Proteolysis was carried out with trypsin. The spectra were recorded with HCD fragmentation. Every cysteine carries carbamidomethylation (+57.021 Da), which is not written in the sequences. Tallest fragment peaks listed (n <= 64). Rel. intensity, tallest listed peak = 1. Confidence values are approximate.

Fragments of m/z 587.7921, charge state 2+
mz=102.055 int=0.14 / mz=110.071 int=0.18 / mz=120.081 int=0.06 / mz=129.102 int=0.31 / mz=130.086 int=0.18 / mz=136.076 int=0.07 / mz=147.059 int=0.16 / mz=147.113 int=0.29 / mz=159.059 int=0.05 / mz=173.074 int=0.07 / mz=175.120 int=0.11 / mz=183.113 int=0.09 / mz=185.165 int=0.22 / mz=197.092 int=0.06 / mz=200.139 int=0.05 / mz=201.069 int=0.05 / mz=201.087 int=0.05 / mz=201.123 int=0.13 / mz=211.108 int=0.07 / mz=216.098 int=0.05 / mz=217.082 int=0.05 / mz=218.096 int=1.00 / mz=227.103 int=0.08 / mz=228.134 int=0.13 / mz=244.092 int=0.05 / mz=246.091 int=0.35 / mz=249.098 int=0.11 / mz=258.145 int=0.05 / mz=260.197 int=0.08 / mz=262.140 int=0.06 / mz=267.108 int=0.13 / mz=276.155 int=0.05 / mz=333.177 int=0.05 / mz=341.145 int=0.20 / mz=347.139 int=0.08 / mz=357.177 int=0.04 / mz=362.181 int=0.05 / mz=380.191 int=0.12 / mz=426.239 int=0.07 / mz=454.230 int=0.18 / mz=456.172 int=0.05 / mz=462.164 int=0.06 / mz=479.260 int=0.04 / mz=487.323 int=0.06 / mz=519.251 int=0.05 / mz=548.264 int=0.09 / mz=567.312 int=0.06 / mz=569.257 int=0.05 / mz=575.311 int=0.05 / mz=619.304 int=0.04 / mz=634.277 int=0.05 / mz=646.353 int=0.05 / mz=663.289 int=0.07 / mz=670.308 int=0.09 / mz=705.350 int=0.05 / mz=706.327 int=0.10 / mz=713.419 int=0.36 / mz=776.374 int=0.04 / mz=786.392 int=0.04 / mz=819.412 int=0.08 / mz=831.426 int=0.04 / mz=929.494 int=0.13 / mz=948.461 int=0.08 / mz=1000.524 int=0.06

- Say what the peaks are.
  147.113 → y1 +K
260.197 → y2 +I
487.323 → y4 +NI
713.419 → y6 +PE
929.494 → y8 +TD
1000.524 → y9 +A
246.091 → b2 +(+43.01)-MA
347.139 → b3 +T
462.164 → b4 +D
129.102 → y1-H2O
130.086 → y1-NH3
147.059 → a1
218.096 → a2
341.145 → internal-PEN
357.177 → internal-ENI
454.230 → internal-PENI
456.172 → internal-DPEN
567.312 → internal-PENII
102.055 → imm E

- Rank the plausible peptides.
  (+43.01)-MATDPENIIK (prob. 0.99)

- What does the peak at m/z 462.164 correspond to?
  The m/z 462.164 peak is b4, meaning the first 4 residues (MATD), charge 1+.

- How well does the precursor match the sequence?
  Expected m/z 587.7923; deviation -0.3 ppm.

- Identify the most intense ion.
  At m/z 218.096: a2, corresponding to the first 2 residues (MA), charge 1+, minus CO.